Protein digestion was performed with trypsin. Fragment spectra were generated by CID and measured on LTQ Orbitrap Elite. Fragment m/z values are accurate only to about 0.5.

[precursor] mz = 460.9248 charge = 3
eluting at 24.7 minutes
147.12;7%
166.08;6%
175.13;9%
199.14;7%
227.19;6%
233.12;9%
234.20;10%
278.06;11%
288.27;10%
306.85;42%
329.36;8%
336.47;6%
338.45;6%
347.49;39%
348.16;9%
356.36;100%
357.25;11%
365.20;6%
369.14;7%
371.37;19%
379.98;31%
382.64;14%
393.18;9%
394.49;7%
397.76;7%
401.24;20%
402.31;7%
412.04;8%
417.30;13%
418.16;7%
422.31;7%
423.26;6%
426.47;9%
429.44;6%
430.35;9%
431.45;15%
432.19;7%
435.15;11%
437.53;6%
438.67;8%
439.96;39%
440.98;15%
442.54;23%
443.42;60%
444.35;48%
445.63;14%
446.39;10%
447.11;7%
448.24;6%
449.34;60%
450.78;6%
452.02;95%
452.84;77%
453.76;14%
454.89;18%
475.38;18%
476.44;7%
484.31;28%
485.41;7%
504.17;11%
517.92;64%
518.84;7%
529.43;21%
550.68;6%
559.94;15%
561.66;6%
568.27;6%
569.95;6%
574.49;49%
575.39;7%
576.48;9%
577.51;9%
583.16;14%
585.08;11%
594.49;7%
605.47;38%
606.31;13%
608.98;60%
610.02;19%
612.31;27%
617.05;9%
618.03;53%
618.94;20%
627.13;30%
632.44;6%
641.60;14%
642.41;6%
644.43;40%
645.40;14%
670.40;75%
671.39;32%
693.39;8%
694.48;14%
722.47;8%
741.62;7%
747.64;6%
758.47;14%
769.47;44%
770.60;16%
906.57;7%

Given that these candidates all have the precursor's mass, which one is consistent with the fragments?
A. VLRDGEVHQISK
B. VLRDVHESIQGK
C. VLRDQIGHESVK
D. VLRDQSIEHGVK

A
Matched b and y ions stand at 19 for A, 9 for B, 11 for C and 12 for D.

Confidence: secure
Annotated peaks: 147.12 (y1), 234.20 (y2), 475.38 (y4), 612.31 (y5), 306.85 (y5++), 356.36 (y6++), 449.34 (y8++), 585.08 (y10++), 641.60 (y11++), 484.31 (b4), 670.40 (b6), 769.47 (b7), 906.57 (b8), 517.92 (b9++), 574.49 (b10++), 618.03 (b11++), 329.36 (y3-H2O), 694.48 (y6-NH3), 608.98 (b11-H2O++), 476.44 (y4 isotope), 485.41 (b4 isotope), 671.39 (b6 isotope), 770.60 (b7 isotope)